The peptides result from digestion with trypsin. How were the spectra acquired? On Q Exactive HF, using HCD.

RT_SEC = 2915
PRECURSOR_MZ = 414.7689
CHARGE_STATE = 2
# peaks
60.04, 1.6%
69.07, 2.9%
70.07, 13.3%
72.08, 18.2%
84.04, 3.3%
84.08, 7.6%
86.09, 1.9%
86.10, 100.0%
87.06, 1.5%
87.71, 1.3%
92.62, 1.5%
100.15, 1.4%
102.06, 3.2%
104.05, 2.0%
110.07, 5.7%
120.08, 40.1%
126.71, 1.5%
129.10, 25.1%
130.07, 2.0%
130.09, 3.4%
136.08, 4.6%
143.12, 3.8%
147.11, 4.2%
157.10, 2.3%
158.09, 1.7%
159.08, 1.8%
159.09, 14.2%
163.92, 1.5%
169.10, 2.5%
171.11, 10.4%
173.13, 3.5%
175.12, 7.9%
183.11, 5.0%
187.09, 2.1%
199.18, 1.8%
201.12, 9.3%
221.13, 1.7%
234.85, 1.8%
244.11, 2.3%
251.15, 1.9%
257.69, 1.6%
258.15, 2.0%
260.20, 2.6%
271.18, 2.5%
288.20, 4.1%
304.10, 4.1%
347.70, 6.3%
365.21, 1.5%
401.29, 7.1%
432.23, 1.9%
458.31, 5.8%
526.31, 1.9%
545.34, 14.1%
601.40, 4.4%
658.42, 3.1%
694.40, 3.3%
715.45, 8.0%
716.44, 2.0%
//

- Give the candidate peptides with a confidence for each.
  IGLSGLIR [0.99]

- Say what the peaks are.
  86.10 is imm(L/I), 545.34 is y5, 171.11 is b2, 201.12 is internal-LS, 715.45 is y7, 175.12 is y1, 401.29 is y3, 458.31 is y4, 183.11 is internal-LS-H2O, 288.20 is y2, 143.12 is a2, 173.13 is internal-LS-CO, 658.42 is y6, 271.18 is y2-NH3, 258.15 is internal-GLS, 158.09 is y1-NH3, 60.04 is imm(S)